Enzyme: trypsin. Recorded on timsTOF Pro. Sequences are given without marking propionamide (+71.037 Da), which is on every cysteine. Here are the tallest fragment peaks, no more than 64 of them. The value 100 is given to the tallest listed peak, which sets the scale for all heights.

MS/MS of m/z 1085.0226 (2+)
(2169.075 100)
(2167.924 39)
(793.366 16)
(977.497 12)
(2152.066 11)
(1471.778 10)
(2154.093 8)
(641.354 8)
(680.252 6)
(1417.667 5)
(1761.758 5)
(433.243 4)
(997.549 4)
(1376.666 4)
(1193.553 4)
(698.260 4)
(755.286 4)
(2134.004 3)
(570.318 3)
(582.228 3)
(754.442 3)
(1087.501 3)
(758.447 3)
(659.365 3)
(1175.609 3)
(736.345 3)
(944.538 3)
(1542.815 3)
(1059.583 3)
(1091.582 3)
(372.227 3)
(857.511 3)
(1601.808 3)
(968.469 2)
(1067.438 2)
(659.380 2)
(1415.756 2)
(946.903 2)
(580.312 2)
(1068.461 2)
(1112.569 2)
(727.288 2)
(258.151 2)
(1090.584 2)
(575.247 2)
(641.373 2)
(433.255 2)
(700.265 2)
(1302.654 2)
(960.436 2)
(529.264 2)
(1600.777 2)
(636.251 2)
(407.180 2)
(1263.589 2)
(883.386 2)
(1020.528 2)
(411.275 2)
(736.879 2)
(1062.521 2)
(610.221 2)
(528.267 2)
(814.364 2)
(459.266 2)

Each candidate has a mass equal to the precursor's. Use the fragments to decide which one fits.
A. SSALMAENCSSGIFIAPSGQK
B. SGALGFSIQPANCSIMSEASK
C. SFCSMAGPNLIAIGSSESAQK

The answer is SFCSMAGPNLIAIGSSESAQK, option C.

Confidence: very high, 99%
Fragment assignments: y8 793.37, y10 977.50, y15 1471.78, b6-H2O 680.25, y4 433.24, b13 1376.67, b6 698.26, b7 755.29, y13²⁺ 659.37, y7 736.35, y16 1542.82, y11 M+1 1091.58, a7 727.29, y11 1090.58, b12 1263.59